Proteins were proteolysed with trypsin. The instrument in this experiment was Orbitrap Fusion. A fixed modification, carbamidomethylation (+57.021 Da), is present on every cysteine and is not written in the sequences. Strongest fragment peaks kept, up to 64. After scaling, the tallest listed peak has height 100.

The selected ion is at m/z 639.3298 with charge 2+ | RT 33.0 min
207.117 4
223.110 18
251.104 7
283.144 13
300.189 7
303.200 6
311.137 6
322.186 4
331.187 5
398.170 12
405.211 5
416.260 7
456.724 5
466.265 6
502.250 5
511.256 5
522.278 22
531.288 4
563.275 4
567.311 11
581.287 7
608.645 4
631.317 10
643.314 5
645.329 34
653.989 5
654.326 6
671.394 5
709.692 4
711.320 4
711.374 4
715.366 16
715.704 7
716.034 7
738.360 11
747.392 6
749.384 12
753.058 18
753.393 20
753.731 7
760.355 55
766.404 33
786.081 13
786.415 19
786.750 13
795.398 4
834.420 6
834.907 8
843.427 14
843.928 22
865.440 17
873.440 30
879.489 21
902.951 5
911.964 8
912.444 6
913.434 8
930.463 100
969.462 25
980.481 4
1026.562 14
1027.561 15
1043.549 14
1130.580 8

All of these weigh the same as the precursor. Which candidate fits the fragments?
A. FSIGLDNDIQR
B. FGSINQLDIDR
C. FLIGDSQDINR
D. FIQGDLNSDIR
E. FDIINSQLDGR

The answer is A.

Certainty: firm, 99%
Fragment ions:
mz,ion
405.21,b4
416.26,y3
456.72,y8-H2O++
522.28,y9++
531.29,y4
645.33,y5
760.36,y6
873.44,y7
912.44,y8-H2O
913.43,y8-NH3
930.46,y8
1043.55,y9
1130.58,y10